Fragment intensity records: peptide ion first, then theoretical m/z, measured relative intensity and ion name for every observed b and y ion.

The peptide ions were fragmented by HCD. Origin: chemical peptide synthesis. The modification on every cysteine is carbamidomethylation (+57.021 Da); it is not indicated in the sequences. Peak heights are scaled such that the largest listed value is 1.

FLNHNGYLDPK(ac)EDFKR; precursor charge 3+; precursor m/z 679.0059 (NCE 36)
175.119 : 0.370 y1; 261.160 : 0.070 b2; 303.214 : 0.030 y2; 432.732 : 0.100 y6²⁺; 450.282 : 0.330 y3;
481.259 : 1.000 y7²⁺; 565.309 : 0.280 y4; 626.305 : 0.090 b5; 683.326 : 0.150 b6; 694.352 : 0.580 y5;
846.389 : 0.200 b7; 864.457 : 0.430 y6; 944.471 : 0.060 y15²⁺; 959.473 : 0.060 b8; 961.510 : 0.830 y7;
1074.500 : 0.210 b9; 1076.537 : 0.130 y8; 1189.621 : 0.030 y9

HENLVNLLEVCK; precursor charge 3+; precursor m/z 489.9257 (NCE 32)
147.113 : 0.070 y1; 247.622 : 0.020 b4²⁺; 267.109 : 0.130 b2; 297.156 : 0.110 b5²⁺; 307.143 : 0.440 y2;
324.673 : 0.030 y5²⁺; 354.177 : 0.030 b6²⁺; 381.152 : 0.280 b3; 406.212 : 0.280 y3; 410.719 : 0.030 b7²⁺;
494.236 : 1.000 b4; 535.254 : 0.520 y4; 593.304 : 0.270 b5; 648.339 : 0.500 y5; 707.347 : 0.500 b6;
761.423 : 0.120 y6; 820.431 : 0.140 b7; 875.466 : 0.260 y7

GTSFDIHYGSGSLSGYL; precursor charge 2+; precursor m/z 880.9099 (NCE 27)
132.102 : 0.180 y1; 159.076 : 0.130 b2; 246.108 : 0.050 b3; 295.165 : 1.000 y2; 352.187 : 0.150 y3;
439.219 : 0.220 y4; 508.204 : 0.090 b5; 552.303 : 0.070 y5; 605.262 : 0.110 b12²⁺; 621.288 : 0.080 b6;
705.320 : 0.150 b14²⁺; 733.831 : 0.260 b15²⁺; 758.347 : 0.350 b7; 801.875 : 0.100 y15²⁺; 815.363 : 0.210 b16²⁺;
840.410 : 0.060 y9; 921.410 : 0.360 b8; 978.432 : 0.130 b9; 1003.473 : 0.070 y10; 1065.464 : 0.190 b10;
1122.485 : 0.170 b11; 1140.532 : 0.210 y11; 1209.517 : 0.430 b12; 1253.616 : 0.120 y12; 1322.601 : 0.440 b13;
1368.643 : 0.150 y13; 1409.633 : 0.340 b14; 1466.655 : 0.750 b15; 1602.743 : 0.050 y15; 1629.718 : 0.100 b16

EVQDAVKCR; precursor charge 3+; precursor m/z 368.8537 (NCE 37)
175.119 : 0.250 y1; 232.126 : 0.080 y3²⁺; 281.660 : 0.110 y4²⁺; 317.179 : 0.090 y5²⁺; 335.150 : 0.510 y2;
374.692 : 0.060 y6²⁺; 463.245 : 1.000 y3; 562.313 : 0.300 y4; 633.350 : 0.230 y5; 748.377 : 0.100 y6

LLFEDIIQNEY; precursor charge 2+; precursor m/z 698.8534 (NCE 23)
182.081 : 0.670 y1; 227.175 : 0.260 b2; 311.124 : 0.100 y2; 374.244 : 0.090 b3; 425.167 : 0.420 y3;
503.286 : 0.120 b4; 553.225 : 0.530 y4; 618.313 : 0.380 b5; 666.309 : 0.370 y5; 731.397 : 1.000 b6;
779.393 : 0.030 y6; 844.482 : 0.650 b7; 894.420 : 0.020 y7; 972.540 : 0.410 b8; 1023.463 : 0.030 y8;
1086.583 : 0.240 b9; 1170.531 : 0.060 y9; 1215.626 : 0.470 b10